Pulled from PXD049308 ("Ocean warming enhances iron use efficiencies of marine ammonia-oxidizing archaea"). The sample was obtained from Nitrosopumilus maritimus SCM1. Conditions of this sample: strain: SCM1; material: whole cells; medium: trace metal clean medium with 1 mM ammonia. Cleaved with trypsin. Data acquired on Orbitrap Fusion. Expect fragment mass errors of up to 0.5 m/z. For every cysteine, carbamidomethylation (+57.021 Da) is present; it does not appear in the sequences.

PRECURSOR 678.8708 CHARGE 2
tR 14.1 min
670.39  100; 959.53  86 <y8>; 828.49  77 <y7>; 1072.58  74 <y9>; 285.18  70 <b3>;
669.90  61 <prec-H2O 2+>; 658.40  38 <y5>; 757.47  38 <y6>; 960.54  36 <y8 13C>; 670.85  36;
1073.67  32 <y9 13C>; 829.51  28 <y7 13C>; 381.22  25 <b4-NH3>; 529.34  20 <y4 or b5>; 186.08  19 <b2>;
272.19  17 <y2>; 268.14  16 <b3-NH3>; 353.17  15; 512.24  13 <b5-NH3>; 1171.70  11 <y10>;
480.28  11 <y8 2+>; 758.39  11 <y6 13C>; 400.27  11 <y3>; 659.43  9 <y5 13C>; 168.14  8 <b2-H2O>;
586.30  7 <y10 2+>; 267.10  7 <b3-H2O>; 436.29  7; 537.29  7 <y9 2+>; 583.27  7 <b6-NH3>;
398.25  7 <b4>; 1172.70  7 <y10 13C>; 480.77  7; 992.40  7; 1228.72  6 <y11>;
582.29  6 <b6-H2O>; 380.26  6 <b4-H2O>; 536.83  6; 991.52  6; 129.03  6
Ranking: {"QGVIMAVEEKPR": "99%"}
Precursor error: +2.9 ppm
Matched intensity: 80%
Bonds covered: 9 of 11
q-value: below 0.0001
Source protein: Proteasome endopeptidase complex (Nmar_1314, A9A2H1)
Position in protein: 43-54
Precursor neutral mass: 1355.727 Da
Stretches of unproven order: P11-R12